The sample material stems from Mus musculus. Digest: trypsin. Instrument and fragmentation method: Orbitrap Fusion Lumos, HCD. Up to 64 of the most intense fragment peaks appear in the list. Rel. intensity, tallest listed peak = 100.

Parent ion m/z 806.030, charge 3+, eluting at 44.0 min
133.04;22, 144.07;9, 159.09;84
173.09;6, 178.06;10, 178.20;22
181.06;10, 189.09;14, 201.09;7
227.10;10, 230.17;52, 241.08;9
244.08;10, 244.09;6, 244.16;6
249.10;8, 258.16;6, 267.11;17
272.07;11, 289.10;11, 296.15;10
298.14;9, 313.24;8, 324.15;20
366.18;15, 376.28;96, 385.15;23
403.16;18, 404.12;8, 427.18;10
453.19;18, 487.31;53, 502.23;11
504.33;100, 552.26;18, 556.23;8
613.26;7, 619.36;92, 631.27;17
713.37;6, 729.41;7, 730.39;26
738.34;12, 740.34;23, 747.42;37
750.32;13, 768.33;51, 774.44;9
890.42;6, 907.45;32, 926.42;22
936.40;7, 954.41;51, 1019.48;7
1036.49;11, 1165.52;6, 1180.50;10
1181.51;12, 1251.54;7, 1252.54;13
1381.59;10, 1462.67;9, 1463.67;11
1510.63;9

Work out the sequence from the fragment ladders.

The precursor's neutral mass is 2415.068 Da, given m/z 806.030 and charge 3+.

y series, read from the C-terminus, starting from water plus a proton (19.018):
y1 376.28: +357.26 = K(+229.16)
y2 504.33: +128.05 = Q
y3 619.36: +115.03 = D
y4 747.42: +128.06 = Q
y5 907.45: +160.03 = C(+57.02)
y6 1036.49: +129.04 = E
y? 1462.67: +426.18 = a gap (residues unknown)
Last y -> MH+ (whole peptide): 953.41 = a gap (residues unknown)

b ladder (N-terminus first), start = proton (1.007):
b? 403.16: +402.15 = a gap (residues unknown)
b? 502.23: +99.07 = V
b? 631.27: +129.04 = E
b? 768.33: +137.06 = H
b? 954.41: +186.08 = W
b? 1180.50: +226.09 = possibly E + P
b? 1251.54: +71.04 = A

Joining the ladders at b 1251.54 and y 1036.49: 129.05 = E

Putting the steps together: [gap 402.15]VEHW[gap 226.09]AEEC[Carbamidomethyl]QDQK[TMT6plex]. This is not a full sequence.

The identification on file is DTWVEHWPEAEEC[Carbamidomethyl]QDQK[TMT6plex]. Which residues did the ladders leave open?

402.15 = DTW (calculated 402.154)
226.09 = PE (calculated 226.095)
Total: 2415.064 Da calculated, 2415.068 Da from the precursor.

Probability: 0.99
Ions assigned: 133.04 (immonium C(cam)), 159.09 (immonium W), 173.09 (internal EA-CO), 189.09 (a2), 201.09 (internal EA), 227.10 (internal PE), 230.17 (whole tag), 244.09 (internal QD), 244.16 (y2-NH3²⁺), 249.10 (internal EH-H2O), 267.11 (internal EH), 289.10 (internal C[Carbamidomethyl]Q), 296.15 (internal HW-CO), 298.14 (internal PEA), 324.15 (internal HW), 366.18 (internal VEH), 376.28 (y1), 385.15 (b3-H2O), 403.16 (b3), 404.12 (internal C[Carbamidomethyl]QD), 427.18 (internal PEAE), 453.19 (internal EHW), 487.31 (y2-NH3), 502.23 (b4), 504.33 (y2), 552.26 (internal WVEH), 556.23 (internal PEAEE), 613.26 (b5-H2O), 619.36 (y3), 631.27 (b5), 729.41 (y4-H2O), 730.39 (y4-NH3), 740.34 (a6), 747.42 (y4), 750.32 (b6-H2O), 768.33 (b6), 890.42 (y5-NH3), 907.45 (y5), 926.42 (a7), 936.40 (b7-H2O), 954.41 (b7), 1019.48 (y6-NH3), 1036.49 (y6), 1180.50 (b9), 1181.51 (b9+i), 1251.54 (b10), 1462.67 (y10), 1463.67 (y10+i)